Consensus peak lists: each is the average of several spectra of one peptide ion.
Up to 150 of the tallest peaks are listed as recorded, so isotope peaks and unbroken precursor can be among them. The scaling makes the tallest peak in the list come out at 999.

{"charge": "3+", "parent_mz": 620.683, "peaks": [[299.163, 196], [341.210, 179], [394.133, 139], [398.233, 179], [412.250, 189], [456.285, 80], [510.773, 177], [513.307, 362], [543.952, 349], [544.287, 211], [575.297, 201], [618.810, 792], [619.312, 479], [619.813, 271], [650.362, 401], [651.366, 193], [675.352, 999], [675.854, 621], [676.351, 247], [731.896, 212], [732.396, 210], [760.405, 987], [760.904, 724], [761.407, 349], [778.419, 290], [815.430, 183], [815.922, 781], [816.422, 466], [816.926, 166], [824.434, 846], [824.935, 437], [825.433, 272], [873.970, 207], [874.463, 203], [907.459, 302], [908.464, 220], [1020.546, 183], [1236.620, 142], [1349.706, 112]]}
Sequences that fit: {"IVQGIISELEQHGALPR": 0.99}
Modifications: none | Theoretical neutral mass: 1859.0265 Da | Bond coverage: 13 of 16 | Order not shown by the fragments: A14-R17
Fragment matches: 456.285 y(4), 513.307 y(5), 650.362 y(6), 778.419 y(7), 907.459 y(8), 1020.546 y(9), 510.773 y(9)²⁺, 575.297 y(10)²⁺, 1236.620 y(11), 618.810 y(11)²⁺, 1349.706 y(12), 675.352 y(12)²⁺, 731.896 y(13)²⁺, 760.405 y(14)²⁺, 824.434 y(15)²⁺, 873.970 y(16)²⁺, 341.210 b(3), 398.233 b(4), 815.430 y(15)-H2O²⁺, 815.922 y(15)-NH3²⁺, 299.163 int QGI, 412.250 int QGII, 619.312 y(11)²⁺ M+1, 619.813 y(11)²⁺ M+2, 651.366 y(6) M+1, 675.854 y(12)²⁺ M+1, 676.351 y(12)²⁺ M+2, 732.396 y(13)²⁺ M+1, 760.904 y(14)²⁺ M+1, 761.407 y(14)²⁺ M+2, 816.422 y(15)-NH3²⁺ M+1, 816.926 y(15)-NH3²⁺ M+2, 824.935 y(15)²⁺ M+1, 825.433 y(15)²⁺ M+2, 874.463 y(16)²⁺ M+1, 908.464 y(8) M+1

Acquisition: Material from Zea mays was analysed. Fragmentation | CID.